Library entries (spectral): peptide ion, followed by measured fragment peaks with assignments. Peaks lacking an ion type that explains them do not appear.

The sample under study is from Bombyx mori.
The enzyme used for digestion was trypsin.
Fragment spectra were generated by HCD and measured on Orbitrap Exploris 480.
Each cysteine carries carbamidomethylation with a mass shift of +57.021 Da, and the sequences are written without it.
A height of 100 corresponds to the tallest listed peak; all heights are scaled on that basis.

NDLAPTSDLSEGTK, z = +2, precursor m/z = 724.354
169.0984	2	AP internal
171.1139	3	PT-CO internal
199.1095	3	PT internal
201.1248	3	LS internal
202.0837	13	a(2)
212.0685	3	b(2)-H2O
213.0522	2	b(2)-NH3
229.1198	3	DL internal
230.0788	66	b(2)
286.1420	3	PTS internal
305.1850	4	y(3)
315.1688	12	a(3)
325.1533	5	b(3)-H2O
326.1362	7	b(3)-NH3
343.1637	77	b(3)
401.1697	8	PTSD internal
414.2013	8	b(4)
434.2277	5	y(4)
514.2528	3	PTSDL internal
517.7582	11	y(10)^2+
521.2601	12	y(5)
634.3452	9	y(6)
732.3486	9	y(7)-NH3
749.3754	5	y(7)
836.4048	12	y(8)
937.4542	9	y(9)
1016.4971	9	y(10)-H2O
1034.5073	100	y(10)
1087.5365	3	y(11)-H2O
1105.5453	23	y(11)
1218.6333	4	y(12)
Reliability: firm, 99%

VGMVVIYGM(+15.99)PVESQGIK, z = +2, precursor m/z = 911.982
171.1139	9	GI internal
171.1503	8	VV-CO internal
185.1656	7	VI-CO internal
199.1459	13	VV internal
203.1231	10	MV-CO internal
213.1611	9	VI internal
231.1186	8	MV internal
288.1395	99	b(3)
317.2220	8	y(3)
326.1729	7	PVE internal
330.1858	8	MVV internal
359.2137	49	a(4)
368.1282	8	YGM(+15.99) internal
387.2087	100	b(4)
445.2838	7	y(4)
458.2843	17	a(5)
486.2781	38	b(5)
532.3133	33	y(5)
599.3651	8	b(6)
661.3582	24	y(6)
857.4792	87	y(8)
940.5217	11	y(9)-CH4SO
997.5391	58	y(10)-CH4SO
1004.5238	15	y(9)
1061.5365	58	y(10)
1160.6033	71	y(11)-CH4SO
1224.6017	67	y(11)
1273.6866	44	y(12)-CH4SO
1337.6870	42	y(12)
1372.7552	22	y(13)-CH4SO
1436.7559	20	y(13)
Reliability: firm, 99%